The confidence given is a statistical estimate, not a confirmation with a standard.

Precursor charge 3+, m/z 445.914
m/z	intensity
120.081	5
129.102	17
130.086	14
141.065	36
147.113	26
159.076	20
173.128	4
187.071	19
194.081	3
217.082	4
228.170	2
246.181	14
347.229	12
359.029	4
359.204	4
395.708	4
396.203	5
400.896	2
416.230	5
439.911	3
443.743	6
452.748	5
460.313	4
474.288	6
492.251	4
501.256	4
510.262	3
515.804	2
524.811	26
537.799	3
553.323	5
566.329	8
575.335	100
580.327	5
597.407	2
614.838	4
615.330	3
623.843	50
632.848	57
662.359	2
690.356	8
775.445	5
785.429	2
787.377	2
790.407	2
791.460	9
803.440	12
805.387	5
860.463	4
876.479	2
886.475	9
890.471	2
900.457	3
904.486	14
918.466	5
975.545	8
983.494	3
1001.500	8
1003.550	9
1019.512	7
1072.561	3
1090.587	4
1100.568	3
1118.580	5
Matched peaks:
| m/z | ion |
|---|---|
| 120.08 | F immonium |
| 129.10 | y(1)-H2O |
| 130.09 | y(1)-NH3 |
| 147.11 | y(1) |
| 159.08 | a(2) |
| 187.07 | b(2) |
| 217.08 | int(DT) |
| 228.17 | y(2)-H2O |
| 246.18 | y(2) |
| 347.23 | y(3) |
| 359.20 | int(TTR) |
| 439.91 | precursor-H2O+++ |
| 460.31 | y(4) |
| 474.29 | y(8)++ |
| 515.80 | y(9)-H2O++ |
| 524.81 | y(9)++ |
| 566.33 | y(10)-H2O++ |
| 575.34 | y(10)++ |
| 623.84 | y(11)-H2O++ |
| 632.85 | y(11)++ |
| 791.46 | y(7) |
Proposed peptides:
1. ADTTRPSFITVK (firm, 99%)
Chemical formula: C59H98N16O19
Calculated monoisotopic mass: 1334.7194 Da
Cleavages seen: 9 of 11
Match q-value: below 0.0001
Observed mass: 1334.720 Da
Order not shown by the fragments: P6-F8

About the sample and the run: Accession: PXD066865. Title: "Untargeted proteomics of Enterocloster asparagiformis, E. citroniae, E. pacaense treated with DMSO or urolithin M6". Sample details: material: cell lysate; treatment: vehicle (DMSO); time: 4 h. Proteins were subjected to digestion with trypsin. Measurements were performed with Orbitrap Fusion as the instrument.